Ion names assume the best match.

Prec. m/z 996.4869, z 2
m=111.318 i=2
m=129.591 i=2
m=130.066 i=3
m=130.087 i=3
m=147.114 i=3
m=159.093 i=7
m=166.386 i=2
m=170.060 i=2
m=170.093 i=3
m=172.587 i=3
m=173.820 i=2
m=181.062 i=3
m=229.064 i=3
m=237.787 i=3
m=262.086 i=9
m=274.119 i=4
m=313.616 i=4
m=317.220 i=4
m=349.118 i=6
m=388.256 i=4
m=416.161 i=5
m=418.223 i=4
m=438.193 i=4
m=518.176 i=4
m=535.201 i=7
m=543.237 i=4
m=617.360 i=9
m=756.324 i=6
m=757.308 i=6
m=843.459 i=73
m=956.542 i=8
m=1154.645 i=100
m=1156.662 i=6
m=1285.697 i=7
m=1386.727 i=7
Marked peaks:
147.114 → y1+ +K
317.220 → y3+ +GI
388.256 → y4+ +A
617.360 → y6+ +TQ
843.459 → y8+ +PE
956.542 → y9+ +L
1154.645 → y11+ +PT
1285.697 → y12+ +M
1386.727 → y13+ +T
274.119 → b2+ +WS
535.201 → b4+ +NM(ox)
130.087 → y1-NH3+
518.176 → b4-NH3+
262.086 → int(NM(ox))
349.118 → int(SNM(ox))
159.093 → imm. W
Plausible peptides: {"WSNM(ox)ATMPTLPETQAGIK": "secure"}
Elemental formula: C86H138N22O28S2
Calculated mass: 1990.9492 Da
Mass error: +5.0 ppm
Matched intensity: 79%
Bonds covered: 11 of 17
Protein match: RalA-binding protein 1 (RALBP1, Q15311)
Position in protein: 382-399
Protein's organism: Homo sapiens
Precursor neutral mass: 1990.959 Da

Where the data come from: Sample organism: Homo sapiens. Protease for the digest: trypsin. Fragmentation: HCD.